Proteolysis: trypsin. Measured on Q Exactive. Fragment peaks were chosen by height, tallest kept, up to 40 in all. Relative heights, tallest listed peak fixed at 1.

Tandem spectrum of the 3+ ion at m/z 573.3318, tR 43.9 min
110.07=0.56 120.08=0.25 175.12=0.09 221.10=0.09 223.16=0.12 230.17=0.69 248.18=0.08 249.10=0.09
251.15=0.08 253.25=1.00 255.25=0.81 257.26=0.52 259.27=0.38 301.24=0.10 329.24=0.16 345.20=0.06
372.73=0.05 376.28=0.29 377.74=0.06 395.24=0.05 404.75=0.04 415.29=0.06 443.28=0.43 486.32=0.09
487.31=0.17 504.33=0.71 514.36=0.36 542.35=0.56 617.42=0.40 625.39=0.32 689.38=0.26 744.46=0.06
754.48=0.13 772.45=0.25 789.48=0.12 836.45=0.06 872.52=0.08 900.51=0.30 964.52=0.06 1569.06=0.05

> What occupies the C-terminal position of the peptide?
Lysine (K)

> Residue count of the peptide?
It contains 10 residues.

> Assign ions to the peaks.
110.07 = imm. H; 120.08 = imm. F; 223.16 = int. HI-CO; 230.17 = whole tag; 251.15 = int. HI; 301.24 = a_1; 329.24 = b_1; 376.28 = y_1; 377.74 = y_4^2+; 415.29 = a_2; 443.28 = b_2; 486.32 = y_2-H2O; 487.31 = y_2-NH3; 504.33 = y_2; 514.36 = a_3; 542.35 = b_3; 617.42 = y_3; 625.39 = b_4-CH4SO; 689.38 = b_4; 754.48 = y_4; 772.45 = b_5-CH4SO; 836.45 = b_5; 900.51 = b_6-CH4SO; 964.52 = b_6

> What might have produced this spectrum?
(tmt)-VNVM(ox)FQHIQK(tmt) (prob. 99%)

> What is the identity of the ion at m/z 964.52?
m/z 964.52 is assigned as b_6, that is, the first 6 residues (VNVMFQ), charge 1+.

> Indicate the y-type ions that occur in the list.
y1, y2, y3 and y4.

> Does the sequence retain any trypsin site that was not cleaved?
No missed sites.

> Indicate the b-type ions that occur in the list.
b1, b2, b3, b4, b5 and b6.